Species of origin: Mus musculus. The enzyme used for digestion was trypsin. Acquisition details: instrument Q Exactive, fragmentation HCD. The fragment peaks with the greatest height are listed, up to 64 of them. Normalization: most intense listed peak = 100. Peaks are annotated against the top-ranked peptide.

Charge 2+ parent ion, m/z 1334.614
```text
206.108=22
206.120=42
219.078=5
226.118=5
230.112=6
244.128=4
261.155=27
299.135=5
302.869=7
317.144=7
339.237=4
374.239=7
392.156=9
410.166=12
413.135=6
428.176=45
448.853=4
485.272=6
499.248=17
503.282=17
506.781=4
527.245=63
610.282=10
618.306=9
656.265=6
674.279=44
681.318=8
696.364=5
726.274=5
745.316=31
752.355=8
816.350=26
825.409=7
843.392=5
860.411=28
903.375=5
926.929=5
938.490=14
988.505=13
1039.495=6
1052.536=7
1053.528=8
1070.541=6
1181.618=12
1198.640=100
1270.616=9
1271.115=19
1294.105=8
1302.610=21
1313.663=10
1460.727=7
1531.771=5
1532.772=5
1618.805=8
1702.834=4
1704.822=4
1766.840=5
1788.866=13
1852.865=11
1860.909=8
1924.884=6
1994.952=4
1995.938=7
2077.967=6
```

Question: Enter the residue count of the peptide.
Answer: Number of residues: 24.

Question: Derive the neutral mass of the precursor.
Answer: By the relation M = (m/z − 1.00728) × 2, M is 2667.213 Da.

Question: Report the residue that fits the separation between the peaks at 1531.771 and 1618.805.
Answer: The distance between the peaks is 87.034, which fits the residue mass of serine (S), 87.032.

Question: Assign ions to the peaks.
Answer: y2+ +NK 261.155 | y3+ +I 374.239 | y4+ +E 503.282 | y5+ +D 618.306 | y7+ +NQ 860.411 | y8+ +K 988.505 | y10+ +PL 1198.640 | y11+ +D 1313.663 | y12+ +F 1460.727 | y13+ +A 1531.771 | y14+ +S 1618.805 | y16+ +SM[+15.9949] 1852.865 | y16++ 926.929 | y18+ +AA 1994.952 | b4+ 428.176 | b5+ +V 527.245 | b6+ +M[+15.9949] 674.279 | b7+ +A 745.316 | b8+ +A 816.350 | b9+ +S 903.375 | y2-NH3+ 244.128 | y4-H2O+ 485.272 | y10-NH3+ 1181.618 | y16-CH4SO+ 1788.866 | y19-CH4SO+ 2077.967 | b4-H2O+ 410.166 | b6-CH4SO+ 610.282 | b6-H2O+ 656.265 | b7-CH4SO+ 681.318 | b8-CH4SO+ 752.355 | a5+ 499.248 | precursor-CH4SO++ 1302.610 | int. M[+15.9949]A 219.078 | int. TQ 230.112 | int. STQ-H2O 299.135 | int. STQ 317.144 | int. PLK 339.237 | int. PLKNQD 696.364 | y13+ isotope 1532.772

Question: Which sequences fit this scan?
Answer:
#1 [-17.0265]-QSTQVM[+15.9949]AASM[+15.9949]SAFDPLKNQDEINK - 0.99

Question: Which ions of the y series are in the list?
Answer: y2, y3, y4, y5, y7, y8, y10, y11, y12, y13, y14, y16 and y18.

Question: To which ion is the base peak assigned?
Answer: The ion y10+ gives the peak at m/z 1198.640; it corresponds to the last 10 residues (PLKNQDEINK), charge 1+.

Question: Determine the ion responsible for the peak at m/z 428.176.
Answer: The peak at m/z 428.176 is the ion b4+, which here means the first 4 residues (QSTQ), charge 1+.